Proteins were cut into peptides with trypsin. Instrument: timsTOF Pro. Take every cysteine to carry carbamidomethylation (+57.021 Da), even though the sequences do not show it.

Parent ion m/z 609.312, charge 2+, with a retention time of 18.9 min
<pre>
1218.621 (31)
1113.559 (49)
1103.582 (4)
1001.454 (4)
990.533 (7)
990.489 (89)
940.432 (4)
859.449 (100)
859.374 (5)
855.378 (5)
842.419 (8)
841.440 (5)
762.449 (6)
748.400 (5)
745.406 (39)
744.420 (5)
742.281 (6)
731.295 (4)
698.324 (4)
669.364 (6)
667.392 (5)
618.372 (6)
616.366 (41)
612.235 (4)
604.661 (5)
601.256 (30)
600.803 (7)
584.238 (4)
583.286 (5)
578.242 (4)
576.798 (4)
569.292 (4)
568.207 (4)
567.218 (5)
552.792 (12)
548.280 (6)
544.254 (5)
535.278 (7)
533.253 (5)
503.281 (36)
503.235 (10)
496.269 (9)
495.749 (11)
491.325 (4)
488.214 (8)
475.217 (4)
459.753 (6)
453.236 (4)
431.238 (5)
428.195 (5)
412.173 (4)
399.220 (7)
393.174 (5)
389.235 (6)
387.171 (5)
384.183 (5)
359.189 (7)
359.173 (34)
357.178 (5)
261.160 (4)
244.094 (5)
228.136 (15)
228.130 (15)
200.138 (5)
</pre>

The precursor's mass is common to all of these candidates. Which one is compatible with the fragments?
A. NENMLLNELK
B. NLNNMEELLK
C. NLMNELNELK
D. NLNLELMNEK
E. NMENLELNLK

Answer: C

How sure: firm, 99%
Interpreted peaks: 200.138: a2+; 228.136: b2+; 244.094: NE internal; 357.178: NEL internal; 359.173: b3+; 389.235: y3+; 488.214: LMNE internal; 495.749: y8++; 503.281: y4+; 600.803: precursor-NH3++; 616.366: y5+; 745.406: y6+; 841.440: y7-H2O+; 842.419: y7-NH3+; 859.449: y7+; 990.489: y8+; 1103.582: y9+